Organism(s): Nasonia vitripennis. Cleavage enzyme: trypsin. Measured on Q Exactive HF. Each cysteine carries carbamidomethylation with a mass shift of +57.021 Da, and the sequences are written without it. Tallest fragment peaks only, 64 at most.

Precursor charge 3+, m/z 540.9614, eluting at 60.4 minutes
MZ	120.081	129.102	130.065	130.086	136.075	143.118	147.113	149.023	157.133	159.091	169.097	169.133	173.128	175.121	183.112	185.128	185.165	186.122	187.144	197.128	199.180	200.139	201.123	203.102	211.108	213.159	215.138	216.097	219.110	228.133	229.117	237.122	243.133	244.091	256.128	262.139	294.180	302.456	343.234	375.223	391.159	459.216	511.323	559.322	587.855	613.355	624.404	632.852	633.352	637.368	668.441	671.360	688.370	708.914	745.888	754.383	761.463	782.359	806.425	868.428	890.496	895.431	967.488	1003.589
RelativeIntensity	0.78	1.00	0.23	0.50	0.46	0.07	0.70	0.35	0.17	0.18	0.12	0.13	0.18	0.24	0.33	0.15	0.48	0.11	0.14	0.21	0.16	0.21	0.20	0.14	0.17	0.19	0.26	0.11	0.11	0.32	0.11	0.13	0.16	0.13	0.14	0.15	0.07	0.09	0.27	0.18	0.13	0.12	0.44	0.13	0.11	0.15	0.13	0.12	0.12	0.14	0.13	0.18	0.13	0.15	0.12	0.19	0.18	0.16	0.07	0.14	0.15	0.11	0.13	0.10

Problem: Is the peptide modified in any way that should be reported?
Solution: No, nothing to report.

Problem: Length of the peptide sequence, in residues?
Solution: 14 residues.

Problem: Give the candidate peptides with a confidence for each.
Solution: LNEFNIEHLPAPVK - 99%

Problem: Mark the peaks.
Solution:
ion	m/z
y1-H2O	129.102
F immonium	120.081
y1	147.113
y1-NH3	130.086
y5	511.323
b2	228.133
y3	343.234
a2	200.139
y7	761.463
b2-NH3	211.108
y8	890.496
y10++	559.322
NEF internal	391.159
y12-H2O++	688.370
y6	624.404
y11++ iso1	633.352
y13-NH3++	745.888
y11++	632.852
y9	1003.589

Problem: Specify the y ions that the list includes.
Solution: y1, y3, y5, y6, y7, y8, y9, y10 and y11.

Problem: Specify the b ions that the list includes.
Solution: b2.

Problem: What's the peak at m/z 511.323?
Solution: Peak at m/z 511.323, assigned y5: the last 5 residues (PAPVK), charge 1+.